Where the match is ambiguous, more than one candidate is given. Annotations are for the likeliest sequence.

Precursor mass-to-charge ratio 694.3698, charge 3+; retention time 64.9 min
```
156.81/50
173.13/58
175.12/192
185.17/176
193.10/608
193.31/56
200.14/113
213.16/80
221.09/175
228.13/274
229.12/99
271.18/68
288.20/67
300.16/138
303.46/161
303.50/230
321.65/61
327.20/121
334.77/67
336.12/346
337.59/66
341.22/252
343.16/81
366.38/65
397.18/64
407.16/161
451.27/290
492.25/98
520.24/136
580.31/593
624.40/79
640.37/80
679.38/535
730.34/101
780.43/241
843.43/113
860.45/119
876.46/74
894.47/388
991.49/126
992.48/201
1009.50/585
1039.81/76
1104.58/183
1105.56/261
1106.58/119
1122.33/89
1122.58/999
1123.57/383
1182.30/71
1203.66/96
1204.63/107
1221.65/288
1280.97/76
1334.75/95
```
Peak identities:
175.12 y1
185.17 internal LV-CO
193.10 a2
200.14 internal LN-CO
213.16 internal LV
221.09 b2
228.13 internal LN
229.12 internal LD
271.18 y2-NH3
288.20 y2
300.16 internal DAL
327.20 internal NLV
336.12 b3
341.22 internal LLN
343.16 internal LDN
407.16 b4
451.27 y3
492.25 a5
520.24 b5
580.31 y4
679.38 y5
730.34 b7-NH3
780.43 y6
843.43 b8-NH3
860.45 b8
876.46 y7-H2O
894.47 y7
991.49 y8-H2O
992.48 y8-NH3
1009.50 y8
1104.58 y9-H2O
1105.56 y9-NH3
1122.58 y9
1204.63 y10-NH3
1221.65 y10
1334.75 y11
Possible identities:
1. GYDALLNLVLDNTVEYLR - confident, 99%
Precursor mass error: +1.7 ppm
Share of listed intensity explained: 81%
Bond coverage: 15 of 17
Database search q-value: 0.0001
Neutral mass: 2080.088 Da
Residues the ladder does not order: G1-Y2, L6-N7

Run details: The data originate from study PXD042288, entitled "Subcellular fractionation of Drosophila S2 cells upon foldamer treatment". The sample material stems from Drosophila melanogaster. The study examines how synthetic foldamers that mimic double-stranded DNA affect the chromatin-bound proteome, with a focus on interference with the origin recognition complex. Drosophila cells were grown with 10 µM foldamer or without foldamer for 48 h, then separated into subcellular fractions for proteomic comparison. Proteolysis: trypsin. Recorded with HCD fragmentation (instrument: Q Exactive HF).